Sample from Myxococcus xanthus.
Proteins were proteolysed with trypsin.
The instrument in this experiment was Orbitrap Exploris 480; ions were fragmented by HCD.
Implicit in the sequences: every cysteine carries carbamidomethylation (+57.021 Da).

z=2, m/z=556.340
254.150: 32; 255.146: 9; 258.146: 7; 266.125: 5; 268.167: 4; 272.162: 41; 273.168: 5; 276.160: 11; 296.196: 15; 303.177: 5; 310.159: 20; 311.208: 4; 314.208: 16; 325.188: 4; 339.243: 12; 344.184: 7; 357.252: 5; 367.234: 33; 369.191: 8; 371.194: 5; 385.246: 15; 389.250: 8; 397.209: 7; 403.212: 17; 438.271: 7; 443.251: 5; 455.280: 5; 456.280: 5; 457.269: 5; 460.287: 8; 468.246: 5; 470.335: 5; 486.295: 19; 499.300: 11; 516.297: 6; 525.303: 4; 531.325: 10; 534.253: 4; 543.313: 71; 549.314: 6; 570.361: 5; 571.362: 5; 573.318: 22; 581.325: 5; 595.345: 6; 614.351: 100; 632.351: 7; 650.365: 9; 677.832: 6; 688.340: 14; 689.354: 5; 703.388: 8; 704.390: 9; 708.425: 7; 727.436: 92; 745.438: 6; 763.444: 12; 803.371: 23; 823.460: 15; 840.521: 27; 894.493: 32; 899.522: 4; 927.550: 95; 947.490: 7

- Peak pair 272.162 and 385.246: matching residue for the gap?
  Between the peaks lies a gap of 113.084, matching leucine or isoleucine (L/I), for which the residue mass is 113.084.

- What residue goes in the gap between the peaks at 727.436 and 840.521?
  Measured gap 113.085 versus residue mass 113.084: a match to leucine or isoleucine (L/I).

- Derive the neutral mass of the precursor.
  1110.665 Da, where the mass equals 2 times (m/z − 1.00728).

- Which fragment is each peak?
  276.160: y2 +EK, 486.295: y4 +PL, 543.313: y5 +G, 614.351: y6 +A, 727.436: y7 +L, 840.521: y8 +L, 927.550: y9 +S, 272.162: b3 +ALS, 385.246: b4 +L, 258.146: y2-H2O, 525.303: y5-H2O, 455.280: y9-H2O++, 254.150: b3-H2O, 367.234: b4-H2O, 357.252: a4, 268.167: internal GPL, 296.196: internal LSL-H2O, 314.208: internal LSL, 397.209: internal GPLE

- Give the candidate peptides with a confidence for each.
  ALSLLAGPLEK, probability 99%

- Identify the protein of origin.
  Methionine--tRNA ligase (metG, Q1D8K2), residues 395 to 405.

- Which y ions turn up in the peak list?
  y2, y4, y5, y6, y7, y8 and y9.